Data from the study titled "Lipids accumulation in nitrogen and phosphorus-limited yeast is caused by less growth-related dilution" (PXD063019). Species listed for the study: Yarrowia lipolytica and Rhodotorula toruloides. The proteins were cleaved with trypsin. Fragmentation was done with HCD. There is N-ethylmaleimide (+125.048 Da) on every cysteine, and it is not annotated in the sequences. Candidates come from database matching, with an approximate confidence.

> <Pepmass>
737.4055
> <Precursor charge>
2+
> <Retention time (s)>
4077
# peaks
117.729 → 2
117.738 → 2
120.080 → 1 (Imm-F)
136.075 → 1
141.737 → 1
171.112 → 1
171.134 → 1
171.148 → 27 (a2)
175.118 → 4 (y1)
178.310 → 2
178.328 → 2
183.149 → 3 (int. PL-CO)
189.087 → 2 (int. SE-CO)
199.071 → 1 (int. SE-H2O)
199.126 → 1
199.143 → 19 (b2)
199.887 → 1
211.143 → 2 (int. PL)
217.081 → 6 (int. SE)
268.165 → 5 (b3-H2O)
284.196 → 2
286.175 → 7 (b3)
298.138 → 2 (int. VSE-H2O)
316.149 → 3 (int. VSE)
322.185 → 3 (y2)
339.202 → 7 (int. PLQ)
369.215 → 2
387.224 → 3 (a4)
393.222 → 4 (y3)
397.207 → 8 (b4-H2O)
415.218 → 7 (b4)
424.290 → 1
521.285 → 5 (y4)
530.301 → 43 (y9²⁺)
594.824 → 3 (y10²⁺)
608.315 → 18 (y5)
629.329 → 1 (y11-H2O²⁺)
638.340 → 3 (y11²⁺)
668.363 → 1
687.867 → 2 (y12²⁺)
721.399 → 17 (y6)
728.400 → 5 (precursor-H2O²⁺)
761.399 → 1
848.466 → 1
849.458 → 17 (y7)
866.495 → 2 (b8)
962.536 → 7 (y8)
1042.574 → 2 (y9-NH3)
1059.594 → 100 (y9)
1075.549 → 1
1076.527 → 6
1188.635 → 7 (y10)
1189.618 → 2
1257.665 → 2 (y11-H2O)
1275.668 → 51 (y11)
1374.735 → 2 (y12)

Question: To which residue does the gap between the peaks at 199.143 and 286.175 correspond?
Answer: Gap: 87.032 | Match: serine (S) | Residue mass: 87.032

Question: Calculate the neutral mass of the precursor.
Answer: Evaluating 2 × (m/z − 1.00728) gives 1472.796 Da.

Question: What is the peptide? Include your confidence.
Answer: {"VVSEPLQLSQAFR": "confident"}

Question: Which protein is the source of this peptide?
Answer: RHTO0S02e02344g1_1 (RHTO0S_02e02344g, A0A061AFX6, Rhodotorula toruloides), residues 232 to 244 (shared; other genes: 3).

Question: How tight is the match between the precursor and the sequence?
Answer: We calculate m/z 737.4066, so the error is -1.5 ppm.